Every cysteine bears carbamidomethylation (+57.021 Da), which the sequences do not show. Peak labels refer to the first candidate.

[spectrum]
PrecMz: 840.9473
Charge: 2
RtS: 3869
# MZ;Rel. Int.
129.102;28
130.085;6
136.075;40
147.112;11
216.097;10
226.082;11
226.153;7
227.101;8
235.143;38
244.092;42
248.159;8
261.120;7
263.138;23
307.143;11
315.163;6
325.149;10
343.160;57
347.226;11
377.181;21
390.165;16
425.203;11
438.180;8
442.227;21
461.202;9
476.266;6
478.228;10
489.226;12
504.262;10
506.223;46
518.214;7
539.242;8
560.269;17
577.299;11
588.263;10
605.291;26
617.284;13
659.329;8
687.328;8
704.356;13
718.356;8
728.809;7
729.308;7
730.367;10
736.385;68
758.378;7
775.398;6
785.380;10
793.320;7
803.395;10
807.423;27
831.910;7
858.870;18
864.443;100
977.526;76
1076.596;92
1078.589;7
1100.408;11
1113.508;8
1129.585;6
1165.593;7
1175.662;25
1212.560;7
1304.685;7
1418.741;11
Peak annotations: 147.112 y1 +K, 248.159 y2 +T, 347.226 y3 +V, 476.266 y4 +E, 736.385 y6 +PY, 807.423 y7 +A, 864.443 y8 +G, 977.526 y9 +I, 1076.596 y10 +V, 1175.662 y11 +V, 1418.741 y13 +NE, 263.138 b2 +YV, 377.181 b3 +N, 506.223 b4 +E, 605.291 b5 +V, 704.356 b6 +V, 129.102 y1-H2O, 130.085 y1-NH3, 588.263 b5-NH3, 687.328 b6-NH3, 235.143 a2, 478.228 a4, 577.299 a5, 216.097 internal NE-CO, 226.082 internal NE-H2O, 244.092 internal NE, 261.120 internal PY, 325.149 internal VNE-H2O, 343.160 internal VNE, 390.165 internal PYE, 442.227 internal VNEV, 461.202 internal APYE, 136.075 Imm-Y
Suggested sequence: YVNEVVIGAPYEVTK 99%
PTMs: none; Precursor error: +1.8 ppm; Matched intensity: 77%; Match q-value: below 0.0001; From protein: ethanolamine-phosphate cytidylyltransferase (100117898, A0A7M7G492); Organism: Nasonia vitripennis; Precursor neutral mass: 1679.880 Da; Order not shown by the fragments: Y1-V2, P10-Y11

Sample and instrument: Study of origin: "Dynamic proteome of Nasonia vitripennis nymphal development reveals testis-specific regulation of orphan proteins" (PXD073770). The sample under study is from Nasonia vitripennis. Protein digestion was performed with trypsin. These spectra were measured on Q Exactive HF.